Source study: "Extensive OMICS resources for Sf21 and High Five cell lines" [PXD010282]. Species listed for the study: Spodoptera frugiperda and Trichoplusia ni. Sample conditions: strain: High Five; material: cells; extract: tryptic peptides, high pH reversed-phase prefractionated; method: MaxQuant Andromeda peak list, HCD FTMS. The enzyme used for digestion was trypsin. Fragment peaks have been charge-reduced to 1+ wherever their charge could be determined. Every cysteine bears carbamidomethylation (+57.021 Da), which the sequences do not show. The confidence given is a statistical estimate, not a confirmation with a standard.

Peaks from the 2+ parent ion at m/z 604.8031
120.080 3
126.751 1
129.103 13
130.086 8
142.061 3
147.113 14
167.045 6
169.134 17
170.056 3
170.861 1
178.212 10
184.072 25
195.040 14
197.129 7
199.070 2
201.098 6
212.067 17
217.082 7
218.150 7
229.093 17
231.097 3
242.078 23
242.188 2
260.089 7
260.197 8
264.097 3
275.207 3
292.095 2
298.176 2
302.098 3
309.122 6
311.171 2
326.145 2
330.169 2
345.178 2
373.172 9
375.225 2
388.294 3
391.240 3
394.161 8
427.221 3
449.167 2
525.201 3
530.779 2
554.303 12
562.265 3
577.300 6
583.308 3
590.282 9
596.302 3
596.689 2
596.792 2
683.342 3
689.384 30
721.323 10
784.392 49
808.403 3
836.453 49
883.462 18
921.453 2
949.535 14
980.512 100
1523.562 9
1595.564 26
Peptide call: NNPVTEYMIK (very high)
PTMs: none
Chemical formula: C53H85N13O17S
Monoisotopic mass: 1207.5907 Da
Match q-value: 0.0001
Peak annotations:
120.080 3 unassigned
126.751 1 unassigned
129.103 13 y1-H2O+
130.086 8 y1-NH3+
142.061 3 unassigned
147.113 14 y1+
167.045 6 unassigned
169.134 17 PV-CO internal
170.056 3 unassigned
170.861 1 unassigned
178.212 10 unassigned
184.072 25 unassigned
195.040 14 unassigned
197.129 7 PV internal
199.070 2 unassigned
201.098 6 a2+
212.067 17 b2-NH3+
217.082 7 unassigned
218.150 7 unassigned
229.093 17 b2+
231.097 3 TE internal
242.078 23 unassigned
242.188 2 y2-H2O+
260.089 7 unassigned
260.197 8 y2+
264.097 3 unassigned
275.207 3 unassigned
292.095 2 unassigned
298.176 2 PVT internal
302.098 3 unassigned
309.122 6 b3-NH3+
311.171 2 NPV internal
326.145 2 b3+
330.169 2 unassigned
345.178 2 unassigned
373.172 9 unassigned
375.225 2 unassigned
388.294 3 unassigned
391.240 3 y3+
394.161 8 TEY internal
427.221 3 PVTE internal
449.167 2 unassigned
525.201 3 TEYM internal
530.779 2 unassigned
554.303 12 y4+
562.265 3 unassigned
577.300 6 unassigned
583.308 3 unassigned
590.282 9 PVTEY internal
596.302 3 unassigned
596.689 2 unassigned
596.792 2 unassigned
683.342 3 y5+
689.384 30 unassigned
721.323 10 PVTEYM internal
784.392 49 y6+
808.403 3 unassigned
836.453 49 unassigned
883.462 18 y7+
921.453 2 unassigned
949.535 14 unassigned
980.512 100 y8+
1523.562 9 unassigned
1595.564 26 unassigned